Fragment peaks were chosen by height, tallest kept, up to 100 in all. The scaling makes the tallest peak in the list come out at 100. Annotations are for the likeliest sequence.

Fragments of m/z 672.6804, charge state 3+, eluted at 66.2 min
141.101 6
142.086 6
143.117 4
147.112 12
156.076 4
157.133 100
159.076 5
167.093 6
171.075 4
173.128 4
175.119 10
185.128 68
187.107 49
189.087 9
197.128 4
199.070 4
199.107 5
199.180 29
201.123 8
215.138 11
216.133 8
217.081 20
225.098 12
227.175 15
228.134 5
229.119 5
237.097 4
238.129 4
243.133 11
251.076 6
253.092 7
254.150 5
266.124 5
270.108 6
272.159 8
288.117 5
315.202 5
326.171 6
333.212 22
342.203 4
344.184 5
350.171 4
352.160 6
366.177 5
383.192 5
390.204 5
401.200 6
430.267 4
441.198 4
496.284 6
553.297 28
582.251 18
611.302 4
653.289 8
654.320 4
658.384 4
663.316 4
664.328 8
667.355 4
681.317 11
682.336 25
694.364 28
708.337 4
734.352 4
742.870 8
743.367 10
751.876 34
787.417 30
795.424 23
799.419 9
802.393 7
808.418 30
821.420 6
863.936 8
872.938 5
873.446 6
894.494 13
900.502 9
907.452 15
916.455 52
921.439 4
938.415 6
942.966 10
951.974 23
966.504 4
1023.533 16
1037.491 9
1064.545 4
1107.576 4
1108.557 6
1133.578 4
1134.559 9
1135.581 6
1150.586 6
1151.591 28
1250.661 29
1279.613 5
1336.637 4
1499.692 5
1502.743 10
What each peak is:
157.133	a2
185.128	b2
916.455	y15^2
751.876	y12^2
808.418	y13^2
1250.661	y10
1151.591	y9
553.297	y4
694.364	y11^2
682.336	y5
795.424	y6
951.974	y16^2
333.212	y2
217.081	int SE
1023.533	y8
907.452	y15-H2O^2
894.494	y7
147.112	y1
225.098	int DH-CO
243.133	int EL
215.138	int EL-CO
743.367	y12-NH3^2
942.966	y16-H2O^2
1502.743	y12
189.087	int SE-CO
1134.559	y9-NH3
799.419	y13-H2O^2
742.870	y12-H2O^2
863.936	y14-H2O^2
664.328	y5-H2O
272.159	b3
201.123	int LD-CO
253.092	int DH
270.108	int ASE-H2O
352.160	int DHV
873.446	y14^2 M+1
401.200	b4
159.076	int AS
366.177	int LDH
288.117	int ASE
383.192	b4-H2O
229.119	int LD
228.134	int VQ
315.202	y2-H2O
254.150	b3-H2O
872.938	y14^2
199.070	int SE-H2O
342.203	int EVL
1133.578	y9-H2O
350.171	int YK[Carboxymethyl]
611.302	b11^2
Suggested sequence: LASELDHVQEVLEGYK[Carboxymethyl]K
Probability correct: 70%
Other contenders: nothing close
Precursor neutral mass: 2015.019 Da

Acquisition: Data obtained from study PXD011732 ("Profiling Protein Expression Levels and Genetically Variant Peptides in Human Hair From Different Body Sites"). The material is from Homo sapiens. Enzyme used for proteolysis: trypsin. Instrument used: Q Exactive. Fragmentation used: HCD.